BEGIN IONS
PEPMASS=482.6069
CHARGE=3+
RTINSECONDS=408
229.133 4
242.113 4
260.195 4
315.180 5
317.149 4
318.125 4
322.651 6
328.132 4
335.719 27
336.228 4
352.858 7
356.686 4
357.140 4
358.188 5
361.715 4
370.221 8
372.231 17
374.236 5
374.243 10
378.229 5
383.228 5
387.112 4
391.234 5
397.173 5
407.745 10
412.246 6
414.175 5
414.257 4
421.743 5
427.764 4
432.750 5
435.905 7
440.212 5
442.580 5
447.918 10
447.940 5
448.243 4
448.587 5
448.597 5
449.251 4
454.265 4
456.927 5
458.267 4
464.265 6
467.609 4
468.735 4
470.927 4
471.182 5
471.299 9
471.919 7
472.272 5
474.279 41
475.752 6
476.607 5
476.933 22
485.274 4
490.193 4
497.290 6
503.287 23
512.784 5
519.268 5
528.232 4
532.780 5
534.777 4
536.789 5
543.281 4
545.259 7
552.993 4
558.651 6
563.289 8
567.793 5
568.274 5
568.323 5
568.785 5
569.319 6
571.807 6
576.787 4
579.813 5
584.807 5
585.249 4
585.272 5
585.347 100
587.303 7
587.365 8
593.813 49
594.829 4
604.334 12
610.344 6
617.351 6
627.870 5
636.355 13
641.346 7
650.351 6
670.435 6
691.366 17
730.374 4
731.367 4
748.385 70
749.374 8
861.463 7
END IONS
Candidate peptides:
* NVRSKIGSTENLK (prob. 99%)
Mods: none | Mass error: -0.6 ppm | Backbone bonds with an ion: 10 of 12 | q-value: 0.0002 | From protein: Microtubule-associated protein tau (Mapt, P10637) | Protein positions: 547-559
Peaks accounted for: 229.133 (b4(2+)) | 260.195 (y2) | 370.221 (b3) | 374.243 (y3) | 378.229 (b7(2+)) | 421.743 (b8(2+)) | 472.272 (b9(2+)) | 476.607 (p-H2O(3+)) | 476.933 (p-NH3(3+)) | 485.274 (y4-H2O) | 503.287 (y4) | 536.789 (b10(2+)) | 568.323 (b5-NH3) | 584.807 (b11-H2O(2+)) | 585.347 (b5) | 587.303 (y5-NH3) | 593.813 (b11(2+)) | 604.334 (y5) | 641.346 (b12-H2O(2+)) | 650.351 (b12(2+)) | 691.366 (y6) | 730.374 (y7-H2O) | 731.367 (y7-NH3) | 748.385 (y7) | 861.463 (y8)

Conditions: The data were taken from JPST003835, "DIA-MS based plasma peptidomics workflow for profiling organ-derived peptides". Species: Mus musculus. Endogenous peptide extraction from mouse plasma (6 µL equivalent) and organs (400 µg equivalent); timsTOF HT LC-MS with DDA and DIA acquisition; some liver DDA runs compare precursor charge ranges 1-5 and 2-5. Experimental condition: material: cerebellum; extract: endogenous peptide extract. The peptides under study were measured in the absence of a protease digestion step. Source instrument: timsTOF HT.